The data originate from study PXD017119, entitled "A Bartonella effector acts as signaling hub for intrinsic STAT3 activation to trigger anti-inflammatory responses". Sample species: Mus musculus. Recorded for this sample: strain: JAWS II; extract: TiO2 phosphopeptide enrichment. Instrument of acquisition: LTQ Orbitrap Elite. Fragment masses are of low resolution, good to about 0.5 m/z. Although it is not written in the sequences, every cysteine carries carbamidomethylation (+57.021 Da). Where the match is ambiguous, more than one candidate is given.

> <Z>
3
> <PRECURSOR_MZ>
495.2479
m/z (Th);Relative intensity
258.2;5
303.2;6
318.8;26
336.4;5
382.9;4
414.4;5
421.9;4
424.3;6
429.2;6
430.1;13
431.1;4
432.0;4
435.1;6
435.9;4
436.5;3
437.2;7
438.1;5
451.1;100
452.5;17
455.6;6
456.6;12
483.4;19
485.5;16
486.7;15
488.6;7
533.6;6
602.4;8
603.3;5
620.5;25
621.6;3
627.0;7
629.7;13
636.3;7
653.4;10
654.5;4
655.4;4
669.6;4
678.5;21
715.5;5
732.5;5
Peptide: KPTFQLSS(+79.97)PDRK
Certainty: 70%
Also possible: KPTFQLS(+79.97)SPDRK (prob. 30%)
Source protein: Deoxynucleotidyltransferase terminal-interacting protein 2 (Dnttip2, Q8R2M2) | Location: 346-357 | Taxon: Mus musculus | Measured neutral mass: 1482.722 Da
Fragment assignments (first sequence):
303.2,y2
436.5,b8-98^2
485.5,b8^2
602.4,b5
620.5,b11-98^2
629.7,y10^2 or y11-98^2
678.5,y11^2
715.5,b6